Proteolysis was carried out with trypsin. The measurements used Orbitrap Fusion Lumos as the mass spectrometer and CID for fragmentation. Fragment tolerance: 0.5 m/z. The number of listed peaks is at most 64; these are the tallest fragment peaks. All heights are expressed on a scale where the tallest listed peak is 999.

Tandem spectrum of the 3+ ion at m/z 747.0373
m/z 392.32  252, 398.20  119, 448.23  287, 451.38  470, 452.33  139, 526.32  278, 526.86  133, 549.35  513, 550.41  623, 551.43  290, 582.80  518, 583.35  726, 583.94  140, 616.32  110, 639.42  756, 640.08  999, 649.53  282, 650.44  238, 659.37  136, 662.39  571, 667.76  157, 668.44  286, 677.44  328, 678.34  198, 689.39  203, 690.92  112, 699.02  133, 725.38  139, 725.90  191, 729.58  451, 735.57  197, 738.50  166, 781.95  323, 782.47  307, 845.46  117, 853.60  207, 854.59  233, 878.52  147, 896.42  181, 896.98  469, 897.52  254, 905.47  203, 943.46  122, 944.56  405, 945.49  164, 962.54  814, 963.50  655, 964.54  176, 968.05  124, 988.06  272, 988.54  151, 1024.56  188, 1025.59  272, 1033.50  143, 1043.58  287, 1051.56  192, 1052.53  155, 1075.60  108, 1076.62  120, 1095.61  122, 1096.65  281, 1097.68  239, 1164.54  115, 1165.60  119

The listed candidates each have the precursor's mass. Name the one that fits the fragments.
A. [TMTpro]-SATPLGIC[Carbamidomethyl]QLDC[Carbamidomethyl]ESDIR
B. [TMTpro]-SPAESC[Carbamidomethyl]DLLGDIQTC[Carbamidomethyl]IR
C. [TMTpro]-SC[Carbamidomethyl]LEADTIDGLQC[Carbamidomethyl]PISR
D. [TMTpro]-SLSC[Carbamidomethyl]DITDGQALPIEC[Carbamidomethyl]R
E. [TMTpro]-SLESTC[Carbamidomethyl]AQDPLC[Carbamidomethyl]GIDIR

Answer: B

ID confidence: 0.99
Fragment annotation: y3 (448.23); y4 (549.35); y5 (677.44); y7 (905.47); y8 (962.54); y9 (1075.60); b1 (392.32); b4 (689.39); b7 (1051.56); b8 (1164.54); b8^2 (582.80); b9^2 (639.42); b11^2 (725.38); b12^2 (781.95); b14^2 (896.42); b7-H2O or b16^2 (1033.50); b7 13C (1052.53)